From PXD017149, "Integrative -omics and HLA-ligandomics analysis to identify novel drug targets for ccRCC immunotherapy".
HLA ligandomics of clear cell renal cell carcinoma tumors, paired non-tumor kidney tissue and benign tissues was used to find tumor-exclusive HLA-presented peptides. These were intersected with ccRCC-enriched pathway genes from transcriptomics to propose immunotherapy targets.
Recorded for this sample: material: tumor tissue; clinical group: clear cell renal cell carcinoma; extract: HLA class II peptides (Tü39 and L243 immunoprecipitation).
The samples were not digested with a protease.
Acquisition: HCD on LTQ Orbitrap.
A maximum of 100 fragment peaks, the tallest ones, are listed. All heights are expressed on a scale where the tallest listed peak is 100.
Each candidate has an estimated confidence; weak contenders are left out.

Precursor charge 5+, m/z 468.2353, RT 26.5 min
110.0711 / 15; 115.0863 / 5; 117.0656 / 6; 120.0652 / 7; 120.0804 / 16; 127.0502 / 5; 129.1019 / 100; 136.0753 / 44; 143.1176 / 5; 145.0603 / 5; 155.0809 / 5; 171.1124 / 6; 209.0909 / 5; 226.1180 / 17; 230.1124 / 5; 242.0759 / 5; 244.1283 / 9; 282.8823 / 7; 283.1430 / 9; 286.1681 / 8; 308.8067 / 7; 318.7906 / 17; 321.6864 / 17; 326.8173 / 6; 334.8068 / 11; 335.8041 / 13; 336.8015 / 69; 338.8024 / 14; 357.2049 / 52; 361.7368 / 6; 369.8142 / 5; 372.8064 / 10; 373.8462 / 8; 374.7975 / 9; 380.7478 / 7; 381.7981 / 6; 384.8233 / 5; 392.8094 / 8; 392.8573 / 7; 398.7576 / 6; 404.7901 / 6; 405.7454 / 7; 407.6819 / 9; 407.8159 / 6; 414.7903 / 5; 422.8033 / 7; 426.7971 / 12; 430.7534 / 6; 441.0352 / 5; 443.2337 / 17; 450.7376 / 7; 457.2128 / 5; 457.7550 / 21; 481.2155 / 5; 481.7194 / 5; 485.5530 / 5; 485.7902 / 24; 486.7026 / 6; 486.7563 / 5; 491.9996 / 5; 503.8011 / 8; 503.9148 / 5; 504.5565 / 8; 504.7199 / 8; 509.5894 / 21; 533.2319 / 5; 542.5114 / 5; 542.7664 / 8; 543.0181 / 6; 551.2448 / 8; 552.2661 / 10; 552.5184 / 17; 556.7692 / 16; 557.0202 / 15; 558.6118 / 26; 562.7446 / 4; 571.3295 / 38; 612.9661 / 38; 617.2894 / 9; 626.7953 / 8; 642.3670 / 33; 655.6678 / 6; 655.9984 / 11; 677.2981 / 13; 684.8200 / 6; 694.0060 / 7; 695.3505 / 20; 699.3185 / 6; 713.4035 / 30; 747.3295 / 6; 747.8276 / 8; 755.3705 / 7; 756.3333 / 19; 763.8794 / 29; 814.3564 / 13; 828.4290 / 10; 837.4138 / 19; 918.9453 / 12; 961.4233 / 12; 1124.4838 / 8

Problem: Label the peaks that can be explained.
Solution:
- y3, 230.11
- y5, 443.23
- y6, 571.33
- y6^2, 286.17
- y7, 642.37
- y7^2, 321.69
- y8, 713.40
- y8^2, 357.20
- y9, 828.43
- y14^2, 695.35
- y15^2, 763.88
- y15^3, 509.59
- y16^2, 837.41
- y16^3, 558.61
- y17^2, 918.95
- y17^3, 612.97
- y18^3, 655.67
- y19^3, 694.01
- b2, 171.11
- b13^2, 755.37
- b13^3, 503.91
- a2, 143.12
- H immonium, 110.07
- F immonium, 120.08
- Y immonium, 136.08
- y18^3+i, 656.00

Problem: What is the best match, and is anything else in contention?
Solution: IGSDKYFHARGNYDAAKRGPGG [near certain, 99%]

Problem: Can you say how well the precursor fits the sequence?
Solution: The calculated m/z equals 468.2355; accordingly, the error equals -0.4 ppm.

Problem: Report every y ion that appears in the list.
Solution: y3, y5, y6, y7, y8, y9, y14, y15, y16, y17, y18 and y19.

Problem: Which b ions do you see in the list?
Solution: b2 and b13.